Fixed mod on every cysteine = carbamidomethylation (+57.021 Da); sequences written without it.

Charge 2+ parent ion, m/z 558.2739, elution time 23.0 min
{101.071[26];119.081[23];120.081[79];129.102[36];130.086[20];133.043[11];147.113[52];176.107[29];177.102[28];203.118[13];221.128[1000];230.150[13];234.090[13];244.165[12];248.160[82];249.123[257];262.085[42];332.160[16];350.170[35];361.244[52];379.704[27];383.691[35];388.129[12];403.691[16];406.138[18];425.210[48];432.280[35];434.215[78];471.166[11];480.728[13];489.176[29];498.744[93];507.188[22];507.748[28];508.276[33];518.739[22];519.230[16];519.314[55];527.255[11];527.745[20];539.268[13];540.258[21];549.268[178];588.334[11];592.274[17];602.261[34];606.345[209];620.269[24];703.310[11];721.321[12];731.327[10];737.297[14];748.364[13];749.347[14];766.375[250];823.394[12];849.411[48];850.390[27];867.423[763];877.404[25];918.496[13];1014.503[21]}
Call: TFTCSSALTK
Match confidence: 99%
Mods: only the fixed ones
Formula: C47H78N12O17S
Explained intensity: 86%
Bonds covered: 9 of 9
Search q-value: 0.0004
Peak annotations: 120.081 imm. F, 129.102 y1-H2O+, 130.086 y1-NH3+, 133.043 imm. C(cam), 147.113 y1+, 221.128 a2+, 230.150 y2-H2O+, 234.090 internal-TC-CO, 248.160 y2+, 249.123 b2+, 262.085 internal-TC, 332.160 b3-H2O+, 350.170 b3+, 361.244 y3+, 383.691 y7++, 406.138 internal-CSSA, 425.210 y8-H2O++, 432.280 y4+, 434.215 y8++, 498.744 y9-H2O++, 507.748 y9++, 519.314 y5+, 549.268 precursor-H2O++, 588.334 y6-H2O+, 606.345 y6+, 737.297 b7-H2O+, 748.364 y7-H2O+, 749.347 y7-NH3+, 766.375 y7+, 849.411 y8-H2O+, 867.423 y8+

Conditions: The sample: run type: standard; material: synthetic tryptic peptide pool. MS instrument: Orbitrap Fusion ETD | fragmentation: HCD. No biological sample was used; the peptides were synthesised.